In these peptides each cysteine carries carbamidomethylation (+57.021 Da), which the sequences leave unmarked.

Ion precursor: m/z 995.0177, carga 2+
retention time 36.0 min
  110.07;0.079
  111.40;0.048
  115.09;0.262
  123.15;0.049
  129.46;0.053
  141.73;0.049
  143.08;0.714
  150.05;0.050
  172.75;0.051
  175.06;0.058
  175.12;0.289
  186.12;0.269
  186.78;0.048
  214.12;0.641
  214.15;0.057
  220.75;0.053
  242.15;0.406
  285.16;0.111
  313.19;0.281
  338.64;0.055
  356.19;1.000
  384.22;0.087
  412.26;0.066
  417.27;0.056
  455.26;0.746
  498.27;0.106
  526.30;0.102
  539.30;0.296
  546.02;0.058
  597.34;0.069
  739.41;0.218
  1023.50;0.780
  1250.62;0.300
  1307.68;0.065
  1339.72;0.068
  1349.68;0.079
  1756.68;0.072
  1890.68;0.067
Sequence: [Carbamyl]-VVNVANVGAVPSGQDNIHR
Estimated probability: 99%
Close rivals: nothing close
Molecular formula: C83H137N29O28; Calculated monoisotopic mass: 1988.0188 Da; Error: +1.0 ppm; From protein: AP-3 complex subunit beta-1 (AP3B1, O00203); Taxon: Homo sapiens; Measured neutral mass: 1988.021 Da; Order not shown by the fragments: G8-V10, P11-D15, N16-H18
Peak assignments:
b3: 356.19
y9: 1023.50
b4: 455.26
b1: 143.08
VN internal: 214.12
b2: 242.15
y12: 1250.62
y4: 539.30
y1: 175.12
VNV internal: 313.19
VN-CO internal: 186.12
a1: 115.09
b7: 739.41
NVA internal: 285.16
b5: 526.30
VNVA internal: 384.22
y13: 1349.68
H immonium: 110.07
a2: 214.15

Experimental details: Organism: Homo sapiens. The sample: strain: U1810; material: lung cancer cell line cells; time: 32 h after transfection; method: TMT-10plex, HiRIEF, Q Exactive. Proteins were proteolysed with trypsin. The method of fragmentation was HCD.